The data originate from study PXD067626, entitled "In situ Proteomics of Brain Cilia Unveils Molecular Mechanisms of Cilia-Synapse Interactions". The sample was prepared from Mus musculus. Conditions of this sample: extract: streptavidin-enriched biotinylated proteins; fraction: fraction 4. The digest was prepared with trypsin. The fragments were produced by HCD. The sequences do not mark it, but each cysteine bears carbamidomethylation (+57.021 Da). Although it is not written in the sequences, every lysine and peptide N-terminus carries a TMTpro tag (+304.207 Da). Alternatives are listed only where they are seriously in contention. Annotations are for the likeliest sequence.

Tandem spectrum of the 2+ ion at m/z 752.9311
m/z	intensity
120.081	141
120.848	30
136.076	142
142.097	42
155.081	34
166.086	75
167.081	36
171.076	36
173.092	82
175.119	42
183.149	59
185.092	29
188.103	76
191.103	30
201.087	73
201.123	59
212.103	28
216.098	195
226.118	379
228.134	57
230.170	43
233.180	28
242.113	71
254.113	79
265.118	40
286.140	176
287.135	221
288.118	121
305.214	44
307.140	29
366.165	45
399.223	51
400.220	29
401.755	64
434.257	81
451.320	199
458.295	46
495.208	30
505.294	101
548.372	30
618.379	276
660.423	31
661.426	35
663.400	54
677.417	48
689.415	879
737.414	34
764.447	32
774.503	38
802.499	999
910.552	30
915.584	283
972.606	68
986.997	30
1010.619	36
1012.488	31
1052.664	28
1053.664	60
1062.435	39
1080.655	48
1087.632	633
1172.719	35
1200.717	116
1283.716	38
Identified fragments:
  191.103 y2+
  434.257 b1+
  505.294 b2+
  618.379 b3+
  689.415 b4+
  802.499 b5+
  915.584 b6+
  972.606 b7+
  1087.632 b8+
  1200.717 b9+
  173.092 y2-H2O+
  287.135 y3-H2O+
  288.118 y3-NH3+
  400.220 y4-H2O+
  774.503 a5+
  1172.719 a9+
  188.103 int. NT-CO
  216.098 int. NT
  228.134 int. IN
  286.140 int. IGD
  399.223 int. IIGD
  305.214 intact tag
Peptide call: EALAIIGDINTA
How sure: 99%
PTMs: only the fixed ones | Calculated mass: 1503.8469 Da | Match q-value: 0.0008 | Source protein: Dynamin-3 (Dnm3, Q8BZ98) | Position in protein: 731-742 | Taxon: Mus musculus | Measured neutral mass: 1503.848 Da | Cleavage: one end was not made by the enzyme | Residues whose order the peaks leave open: T11-A12